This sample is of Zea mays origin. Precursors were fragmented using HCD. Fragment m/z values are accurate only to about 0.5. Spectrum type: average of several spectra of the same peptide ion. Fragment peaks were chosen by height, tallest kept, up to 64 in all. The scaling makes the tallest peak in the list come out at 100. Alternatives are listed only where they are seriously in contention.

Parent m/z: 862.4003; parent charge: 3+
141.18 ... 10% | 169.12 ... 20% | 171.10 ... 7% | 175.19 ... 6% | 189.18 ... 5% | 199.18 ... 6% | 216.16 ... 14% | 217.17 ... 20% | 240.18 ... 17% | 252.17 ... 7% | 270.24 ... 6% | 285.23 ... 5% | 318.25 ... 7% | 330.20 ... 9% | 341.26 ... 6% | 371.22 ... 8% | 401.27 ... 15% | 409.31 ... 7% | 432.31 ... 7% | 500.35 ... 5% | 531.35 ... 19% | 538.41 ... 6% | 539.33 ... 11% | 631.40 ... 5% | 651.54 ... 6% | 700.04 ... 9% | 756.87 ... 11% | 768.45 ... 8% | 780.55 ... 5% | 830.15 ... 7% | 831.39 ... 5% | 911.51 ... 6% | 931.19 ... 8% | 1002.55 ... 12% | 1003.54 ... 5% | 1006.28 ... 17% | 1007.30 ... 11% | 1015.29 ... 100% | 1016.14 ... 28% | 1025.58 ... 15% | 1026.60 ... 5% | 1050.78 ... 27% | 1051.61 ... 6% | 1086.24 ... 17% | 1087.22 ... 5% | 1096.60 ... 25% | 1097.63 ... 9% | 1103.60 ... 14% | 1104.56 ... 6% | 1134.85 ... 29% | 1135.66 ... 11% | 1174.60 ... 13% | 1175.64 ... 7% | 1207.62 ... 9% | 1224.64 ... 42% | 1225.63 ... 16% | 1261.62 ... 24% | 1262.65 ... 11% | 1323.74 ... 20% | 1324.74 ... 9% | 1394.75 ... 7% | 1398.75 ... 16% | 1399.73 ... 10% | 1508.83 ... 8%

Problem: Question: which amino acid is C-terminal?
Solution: Arginine (R).

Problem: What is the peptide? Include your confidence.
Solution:
#1 TDTPAAPASDFLHSATGNANDVGAER: 0.99

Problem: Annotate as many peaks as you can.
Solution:
1015.29  y20++
1134.85  y23++
1050.78  y21++
1261.62  y13+
217.17  b2+
531.35  y5+
1006.28  y20-H2O++
1086.24  y22++
1398.75  y14+
1103.60  y11+
1174.60  y12+
1002.55  y10+
539.33  b6-H2O+
1262.65  y13+ iso1
1399.73  y14+ iso1
700.04  y14++
931.19  y18++
432.31  y4+
1175.64  y12+ iso1
830.15  y16++
318.25  b3+
175.19  y1+
1104.56  y11+ iso1
199.18  b2-H2O+
631.40  y13++
1003.54  y10+ iso1
189.18  a2+

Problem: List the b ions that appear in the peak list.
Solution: b2 and b3.

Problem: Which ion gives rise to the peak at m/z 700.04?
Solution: m/z: 700.04 | Ion: y14++ | Description: the last 14 residues (HSATGNANDVGAER), charge 2+

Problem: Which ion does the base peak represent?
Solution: Ion: y20++. m/z: 1015.29. Corresponds to the last 20 residues (PASDFLHSATGNANDVGAER), charge 2+.